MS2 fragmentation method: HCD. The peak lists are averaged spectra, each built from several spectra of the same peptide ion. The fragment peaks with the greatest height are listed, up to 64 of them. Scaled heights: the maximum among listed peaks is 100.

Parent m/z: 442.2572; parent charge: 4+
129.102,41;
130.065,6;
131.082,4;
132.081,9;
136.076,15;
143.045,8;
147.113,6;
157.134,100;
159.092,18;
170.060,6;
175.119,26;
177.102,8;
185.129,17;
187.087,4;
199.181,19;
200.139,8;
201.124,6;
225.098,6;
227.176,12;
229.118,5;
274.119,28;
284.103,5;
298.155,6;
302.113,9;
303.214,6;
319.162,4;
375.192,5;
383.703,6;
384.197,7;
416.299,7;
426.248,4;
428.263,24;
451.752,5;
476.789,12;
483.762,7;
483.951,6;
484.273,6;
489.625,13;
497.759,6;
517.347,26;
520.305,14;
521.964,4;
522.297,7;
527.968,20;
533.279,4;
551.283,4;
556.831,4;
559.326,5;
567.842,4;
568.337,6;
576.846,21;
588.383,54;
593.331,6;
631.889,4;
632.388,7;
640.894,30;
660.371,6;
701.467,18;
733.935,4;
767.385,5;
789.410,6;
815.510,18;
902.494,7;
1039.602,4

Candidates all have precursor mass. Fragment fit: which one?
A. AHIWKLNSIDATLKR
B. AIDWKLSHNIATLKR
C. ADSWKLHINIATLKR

AIDWKLSHNIATLKR, candidate B.

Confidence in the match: 0.99
Explained peaks:
157.134 a_2+
159.092 imm W
175.119 y_1+
185.129 b_2+
200.139 y_3-NH3++
201.124 LS internal
225.098 SH internal
229.118 ID internal
274.119 DW-CO internal
302.113 DW internal
303.214 y_2+
416.299 y_3+
428.263 WKL internal
476.789 y_8++
489.625 y_12+++
517.347 y_4+
520.305 y_9++
527.968 y_13+++
533.279 b_9++
567.842 y_10-H2O++
568.337 y_10-NH3++
576.846 y_10++
588.383 y_5+
631.889 y_11-H2O++
640.894 y_11++
701.467 y_6+
733.935 y_12++
815.510 y_7+
1039.602 y_9+